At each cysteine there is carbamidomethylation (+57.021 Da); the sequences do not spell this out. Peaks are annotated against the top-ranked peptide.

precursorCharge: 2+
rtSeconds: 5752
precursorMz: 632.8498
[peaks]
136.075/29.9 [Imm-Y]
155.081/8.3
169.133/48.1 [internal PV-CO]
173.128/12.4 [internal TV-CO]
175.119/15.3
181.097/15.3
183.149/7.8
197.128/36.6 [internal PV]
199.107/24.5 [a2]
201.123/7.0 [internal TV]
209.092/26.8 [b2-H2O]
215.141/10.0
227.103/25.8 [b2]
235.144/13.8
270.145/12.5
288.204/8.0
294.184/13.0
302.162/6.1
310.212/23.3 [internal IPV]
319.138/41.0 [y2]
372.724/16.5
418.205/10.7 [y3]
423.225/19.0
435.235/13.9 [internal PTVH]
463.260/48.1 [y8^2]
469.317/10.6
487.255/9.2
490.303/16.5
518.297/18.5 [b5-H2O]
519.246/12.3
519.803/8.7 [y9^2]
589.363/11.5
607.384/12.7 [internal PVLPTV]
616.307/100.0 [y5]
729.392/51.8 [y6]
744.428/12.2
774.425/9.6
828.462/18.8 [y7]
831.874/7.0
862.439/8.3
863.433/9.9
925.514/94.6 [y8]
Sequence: EPIPVLPTVHY
Est. probability: 99%
Monoisotopic mass: 1263.6863 Da
Error: -1.0 ppm
Backbone bonds with an ion: 7 of 10
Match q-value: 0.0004
Precursor neutral mass: 1263.685 Da
Specificity: one end was not made by the enzyme
Order taken from the database: E1-P2, P7-T8, H10-Y11

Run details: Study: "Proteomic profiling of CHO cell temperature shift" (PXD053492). Species sampled: Cricetulus griseus. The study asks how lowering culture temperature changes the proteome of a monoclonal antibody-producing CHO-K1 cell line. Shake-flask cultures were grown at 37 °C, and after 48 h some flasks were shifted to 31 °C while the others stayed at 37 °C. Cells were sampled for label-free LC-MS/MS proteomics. Recorded for this sample: strain: CHO-K1 (monoclonal antibody producing); material: cells; medium: SFM-II; treatment: temperature shift to 31 °C. For digestion, trypsin was used. Acquired on Orbitrap Eclipse with HCD.